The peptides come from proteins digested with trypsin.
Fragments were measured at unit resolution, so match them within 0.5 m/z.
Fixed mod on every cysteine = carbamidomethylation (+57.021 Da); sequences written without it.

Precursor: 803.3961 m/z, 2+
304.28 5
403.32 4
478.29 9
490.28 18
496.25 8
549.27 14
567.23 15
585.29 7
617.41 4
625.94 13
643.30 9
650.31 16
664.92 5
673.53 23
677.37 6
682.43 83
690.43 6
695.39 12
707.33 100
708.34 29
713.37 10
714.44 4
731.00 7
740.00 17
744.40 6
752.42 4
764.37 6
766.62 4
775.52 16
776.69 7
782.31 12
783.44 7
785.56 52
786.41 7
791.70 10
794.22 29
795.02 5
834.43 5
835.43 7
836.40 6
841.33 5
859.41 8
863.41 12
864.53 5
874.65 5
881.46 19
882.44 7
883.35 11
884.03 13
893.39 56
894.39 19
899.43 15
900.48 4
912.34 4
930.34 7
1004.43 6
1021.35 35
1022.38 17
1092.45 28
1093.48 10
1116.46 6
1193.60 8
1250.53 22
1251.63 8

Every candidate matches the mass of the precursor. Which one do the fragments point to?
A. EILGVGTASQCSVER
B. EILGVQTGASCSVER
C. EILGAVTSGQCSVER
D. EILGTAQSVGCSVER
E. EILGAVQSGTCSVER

D
Matching b and y ions: 9 for A, 9 for B, 10 for C, 16 for D and 9 for E.

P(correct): 99%
Annotated peaks: 707.33: y6 | 682.43: y13(2+) | 893.39: y8 | 1021.35: y9 | 708.34: y6 M+1 | 794.22: p-H2O(2+) | 1092.45: y10 | 1250.53: y12 | 894.39: y8 M+1 | 881.46: b9-H2O | 490.28: y4 | 1022.38: y9 M+1 | 650.31: y5 | 567.23: b6-H2O | 899.43: b9 | 625.94: y12(2+) | 782.31: b8-H2O | 695.39: b7-H2O | 713.37: b7 | 1093.48: y10 M+1 | 1193.60: y11 | 496.25: b5-H2O | 1251.63: y12 M+1 | 585.29: b6 | 1116.46: b11 | 1004.43: y9-NH3 | 304.28: y2 | 714.44: b7 M+1 | 403.32: y3 | 900.48: b9 M+1